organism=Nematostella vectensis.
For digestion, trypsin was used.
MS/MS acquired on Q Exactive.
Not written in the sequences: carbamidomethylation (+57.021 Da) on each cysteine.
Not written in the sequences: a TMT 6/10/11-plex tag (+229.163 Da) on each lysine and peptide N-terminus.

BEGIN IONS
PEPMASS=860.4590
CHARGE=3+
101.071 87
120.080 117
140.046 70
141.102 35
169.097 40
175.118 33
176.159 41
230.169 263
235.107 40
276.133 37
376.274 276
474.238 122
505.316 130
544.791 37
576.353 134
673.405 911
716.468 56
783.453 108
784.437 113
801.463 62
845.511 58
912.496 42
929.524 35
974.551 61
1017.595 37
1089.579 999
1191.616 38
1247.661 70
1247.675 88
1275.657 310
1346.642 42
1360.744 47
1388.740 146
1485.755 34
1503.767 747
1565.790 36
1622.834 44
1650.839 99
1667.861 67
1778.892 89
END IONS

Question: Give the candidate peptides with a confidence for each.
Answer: KEEEDWIDFQQPAEK - 99%

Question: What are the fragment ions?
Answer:
1089.579: b(5)
673.405: y(4)
1503.767: b(8)
1275.657: b(6)
376.274: y(1)
230.169: whole tag
1388.740: b(7)
576.353: y(3)
505.316: y(2)
120.080: imm F
784.437: y(5)-NH3
783.453: y(5)-H2O
1650.839: b(9)
1778.892: b(10)
101.071: imm Q
1247.661: a(6)
801.463: y(5)
974.551: b(4)
845.511: b(3)
716.468: b(2)
1360.744: a(7)
1622.834: a(9)
912.496: y(6)-NH3
169.097: internal-PA
1191.616: y(8)
276.133: internal-FQ
141.102: internal-PA-CO
929.524: y(6)
1485.755: b(8)-H2O

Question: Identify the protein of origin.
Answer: Protein CDV3 homolog (NEMVEDRAFT_v1g244991, A7SFV4), residues 61 to 75.

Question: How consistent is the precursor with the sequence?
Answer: The expected m/z is 860.4581, making the error +1.1 ppm.

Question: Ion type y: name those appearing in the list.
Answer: y1, y2, y3, y4, y5, y6 and y8.

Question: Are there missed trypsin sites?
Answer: 1, namely after K1.